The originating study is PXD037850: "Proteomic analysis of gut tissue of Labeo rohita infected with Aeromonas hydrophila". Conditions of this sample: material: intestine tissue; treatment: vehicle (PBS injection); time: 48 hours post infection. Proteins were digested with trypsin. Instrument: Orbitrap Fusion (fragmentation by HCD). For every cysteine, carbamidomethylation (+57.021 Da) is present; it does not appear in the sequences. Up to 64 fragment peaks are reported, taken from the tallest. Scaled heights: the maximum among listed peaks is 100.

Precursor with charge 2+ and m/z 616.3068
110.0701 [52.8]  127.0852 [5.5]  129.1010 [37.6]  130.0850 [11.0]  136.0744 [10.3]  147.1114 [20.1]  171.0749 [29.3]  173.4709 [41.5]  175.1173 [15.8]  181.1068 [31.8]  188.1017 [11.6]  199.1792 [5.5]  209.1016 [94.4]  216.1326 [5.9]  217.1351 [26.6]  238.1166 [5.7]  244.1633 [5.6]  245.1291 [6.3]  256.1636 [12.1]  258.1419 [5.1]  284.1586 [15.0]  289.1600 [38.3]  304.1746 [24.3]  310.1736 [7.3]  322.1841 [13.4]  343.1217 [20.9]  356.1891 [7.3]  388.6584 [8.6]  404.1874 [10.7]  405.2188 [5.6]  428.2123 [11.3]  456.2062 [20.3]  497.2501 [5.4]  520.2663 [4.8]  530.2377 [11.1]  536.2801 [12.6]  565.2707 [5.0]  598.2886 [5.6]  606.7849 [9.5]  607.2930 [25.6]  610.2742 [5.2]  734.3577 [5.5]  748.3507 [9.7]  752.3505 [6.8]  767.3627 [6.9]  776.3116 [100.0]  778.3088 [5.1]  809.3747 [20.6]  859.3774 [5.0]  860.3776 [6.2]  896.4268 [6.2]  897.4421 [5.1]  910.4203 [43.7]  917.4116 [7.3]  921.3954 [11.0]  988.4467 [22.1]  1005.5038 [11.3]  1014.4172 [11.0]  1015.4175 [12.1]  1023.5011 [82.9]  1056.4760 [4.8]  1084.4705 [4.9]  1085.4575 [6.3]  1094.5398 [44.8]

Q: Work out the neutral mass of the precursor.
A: With 1.00728 as the proton mass, (m/z − 1.00728) × 2 = 1230.599 Da.

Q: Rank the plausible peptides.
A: HALTGSEYPTR (prob. 99%)

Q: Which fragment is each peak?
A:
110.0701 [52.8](H immonium)  127.0852 [5.5](n/a)  129.1010 [37.6](n/a)  130.0850 [11.0](n/a)  136.0744 [10.3](Y immonium)  147.1114 [20.1](n/a)  171.0749 [29.3](n/a)  173.4709 [41.5](n/a)  175.1173 [15.8](y1)  181.1068 [31.8](a2)  188.1017 [11.6](n/a)  199.1792 [5.5](n/a)  209.1016 [94.4](b2)  216.1326 [5.9](n/a)  217.1351 [26.6](n/a)  238.1166 [5.7](n/a)  244.1633 [5.6](n/a)  245.1291 [6.3](n/a)  256.1636 [12.1](n/a)  258.1419 [5.1](n/a)  284.1586 [15.0](n/a)  289.1600 [38.3](n/a)  304.1746 [24.3](b3-H2O)  310.1736 [7.3](n/a)  322.1841 [13.4](b3)  343.1217 [20.9](n/a)  356.1891 [7.3](y3-NH3)  388.6584 [8.6](n/a)  404.1874 [10.7](n/a)  405.2188 [5.6](b4-H2O)  428.2123 [11.3](n/a)  456.2062 [20.3](n/a)  497.2501 [5.4](n/a)  520.2663 [4.8](n/a)  530.2377 [11.1](n/a)  536.2801 [12.6](y4)  565.2707 [5.0](n/a)  598.2886 [5.6](n/a)  606.7849 [9.5](n/a)  607.2930 [25.6](p-H2O++)  610.2742 [5.2](n/a)  734.3577 [5.5](n/a)  748.3507 [9.7](n/a)  752.3505 [6.8](y6)  767.3627 [6.9](n/a)  776.3116 [100.0](n/a)  778.3088 [5.1](n/a)  809.3747 [20.6](y7)  859.3774 [5.0](n/a)  860.3776 [6.2](n/a)  896.4268 [6.2](n/a)  897.4421 [5.1](n/a)  910.4203 [43.7](y8)  917.4116 [7.3](n/a)  921.3954 [11.0](n/a)  988.4467 [22.1](n/a)  1005.5038 [11.3](n/a)  1014.4172 [11.0](n/a)  1015.4175 [12.1](n/a)  1023.5011 [82.9](y9)  1056.4760 [4.8](n/a)  1084.4705 [4.9](n/a)  1085.4575 [6.3](n/a)  1094.5398 [44.8](y10)

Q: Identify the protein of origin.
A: Galactokinase (ROHU_030917, A0A498LR24), residues 674 to 684 (not unique: other genes encoding it, 2).

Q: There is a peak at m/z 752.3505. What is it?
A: The m/z 752.3505 peak is y6, meaning the last 6 residues (SEYPTR), charge 1+.

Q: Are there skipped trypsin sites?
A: Missed sites: 0.